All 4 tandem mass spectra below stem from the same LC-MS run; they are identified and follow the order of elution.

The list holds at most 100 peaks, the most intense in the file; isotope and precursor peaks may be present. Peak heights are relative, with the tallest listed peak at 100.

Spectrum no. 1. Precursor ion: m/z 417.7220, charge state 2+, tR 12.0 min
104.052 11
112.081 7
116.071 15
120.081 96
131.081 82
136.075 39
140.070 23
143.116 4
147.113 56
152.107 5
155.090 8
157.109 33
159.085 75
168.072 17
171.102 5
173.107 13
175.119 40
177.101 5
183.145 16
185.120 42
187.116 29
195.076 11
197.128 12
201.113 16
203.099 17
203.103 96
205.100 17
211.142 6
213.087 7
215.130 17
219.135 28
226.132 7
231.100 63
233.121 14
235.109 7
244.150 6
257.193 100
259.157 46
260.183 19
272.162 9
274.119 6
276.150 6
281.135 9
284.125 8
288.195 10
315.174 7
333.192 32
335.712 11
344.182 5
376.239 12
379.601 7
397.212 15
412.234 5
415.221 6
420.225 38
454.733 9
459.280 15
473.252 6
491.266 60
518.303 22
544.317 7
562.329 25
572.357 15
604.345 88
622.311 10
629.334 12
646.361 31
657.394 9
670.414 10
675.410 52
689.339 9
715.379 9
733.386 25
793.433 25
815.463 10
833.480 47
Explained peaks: 147.113 is y1, 203.103 is a2, 213.087 is b2-H2O, 231.100 is b2, 272.162 is int IAS, 333.192 is y2, 344.182 is b3, 397.212 is b4-H2O, 415.221 is b4, 420.225 is y3, 473.252 is y4-H2O, 491.266 is y4, 604.345 is y5, 715.379 is y6-H2O, 733.386 is y6
Top hit: TEIASWK (99%)
Matched intensity: 29%
Precursor neutral mass: 833.429 Da

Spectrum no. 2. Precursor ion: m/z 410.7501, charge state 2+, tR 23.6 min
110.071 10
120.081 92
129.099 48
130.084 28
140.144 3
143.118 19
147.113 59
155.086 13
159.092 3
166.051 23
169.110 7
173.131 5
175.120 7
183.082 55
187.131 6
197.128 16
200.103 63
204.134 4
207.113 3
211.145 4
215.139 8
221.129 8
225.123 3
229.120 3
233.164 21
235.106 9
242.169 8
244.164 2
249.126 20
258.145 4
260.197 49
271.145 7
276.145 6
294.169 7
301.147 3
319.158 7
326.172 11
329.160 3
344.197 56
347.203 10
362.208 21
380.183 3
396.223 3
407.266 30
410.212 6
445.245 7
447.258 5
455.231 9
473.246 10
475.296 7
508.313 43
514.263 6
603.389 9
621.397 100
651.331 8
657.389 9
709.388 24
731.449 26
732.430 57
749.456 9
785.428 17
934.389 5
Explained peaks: 120.081 is imm(F), 130.084 is y1-NH3, 147.113 is y1, 197.128 is int LT-H2O, 200.103 is b2, 215.139 is int LT, 260.197 is y2, 344.197 is int LTF-H2O, 362.208 is int LTF, 396.223 is b4-H2O, 407.266 is y3, 508.313 is y4, 603.389 is y5-H2O, 621.397 is y5, 731.449 is y6-H2O, 732.430 is y6-NH3, 749.456 is y6
Top hit: AQLTFIK (99%)
Matched intensity: 59%
Precursor neutral mass: 819.486 Da

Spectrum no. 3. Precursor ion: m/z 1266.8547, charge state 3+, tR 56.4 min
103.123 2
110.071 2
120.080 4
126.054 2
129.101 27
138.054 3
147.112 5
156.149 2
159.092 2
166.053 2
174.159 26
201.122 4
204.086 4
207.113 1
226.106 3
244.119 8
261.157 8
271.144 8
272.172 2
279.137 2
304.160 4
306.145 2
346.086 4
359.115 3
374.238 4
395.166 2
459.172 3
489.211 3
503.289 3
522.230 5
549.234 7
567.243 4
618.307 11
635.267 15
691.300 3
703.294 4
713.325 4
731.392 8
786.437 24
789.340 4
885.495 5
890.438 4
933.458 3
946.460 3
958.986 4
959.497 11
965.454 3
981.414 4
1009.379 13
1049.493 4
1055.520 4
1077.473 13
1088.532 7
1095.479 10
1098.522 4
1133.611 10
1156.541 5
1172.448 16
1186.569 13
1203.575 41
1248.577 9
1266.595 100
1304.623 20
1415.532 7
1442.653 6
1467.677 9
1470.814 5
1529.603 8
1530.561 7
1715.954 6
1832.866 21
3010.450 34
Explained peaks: 129.101 is y1-H2O, 147.112 is y1, 261.157 is y2, 346.086 is int DDD, 374.238 is y3, 459.172 is int EDVD, 503.289 is y4, 522.230 is b4, 618.307 is y5, 731.392 is y6, 959.497 is y8, 1009.379 is b8, 1088.532 is y9, 1172.448 is b9, 1203.575 is y10, 1304.623 is y11, 1415.532 is b11, 1467.677 is y12, 1530.561 is b12
Top hit: SRYDQDDEYNEDVDDDLDEYTDEDLLDEINK (99%)
Matched intensity: 33%
Precursor neutral mass: 3797.542 Da

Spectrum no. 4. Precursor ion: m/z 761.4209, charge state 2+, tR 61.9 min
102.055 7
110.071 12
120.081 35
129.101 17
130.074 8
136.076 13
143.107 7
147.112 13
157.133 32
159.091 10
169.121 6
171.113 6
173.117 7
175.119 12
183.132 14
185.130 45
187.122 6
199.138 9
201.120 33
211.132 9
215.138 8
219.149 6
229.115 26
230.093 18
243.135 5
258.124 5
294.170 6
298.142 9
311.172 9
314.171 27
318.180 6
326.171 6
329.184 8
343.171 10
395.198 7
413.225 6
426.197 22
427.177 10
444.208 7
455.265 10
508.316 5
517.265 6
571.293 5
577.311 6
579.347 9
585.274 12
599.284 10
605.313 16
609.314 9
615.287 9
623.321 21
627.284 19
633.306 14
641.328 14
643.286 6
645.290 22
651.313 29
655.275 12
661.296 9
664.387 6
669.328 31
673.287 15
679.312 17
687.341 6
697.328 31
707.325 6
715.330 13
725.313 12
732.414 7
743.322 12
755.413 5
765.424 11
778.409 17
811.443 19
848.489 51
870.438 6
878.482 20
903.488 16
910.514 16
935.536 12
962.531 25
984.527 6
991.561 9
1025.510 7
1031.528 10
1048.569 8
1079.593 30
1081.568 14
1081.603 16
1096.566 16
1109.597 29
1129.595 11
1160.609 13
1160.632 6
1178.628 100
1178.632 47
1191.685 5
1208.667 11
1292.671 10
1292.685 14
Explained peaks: 102.055 is imm(E), 120.081 is imm(F), 129.101 is y1-H2O, 147.112 is y1, 157.133 is a2, 185.130 is b2, 314.171 is b3, 508.316 is y4, 579.347 is y5, 848.489 is y8, 962.531 is y9, 1109.597 is y10, 1208.667 is y11
Top hit: ALEVFNPTAALTFK (99%)
Matched intensity: 21%
Precursor neutral mass: 1520.827 Da

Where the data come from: Cleavage enzyme: trypsin.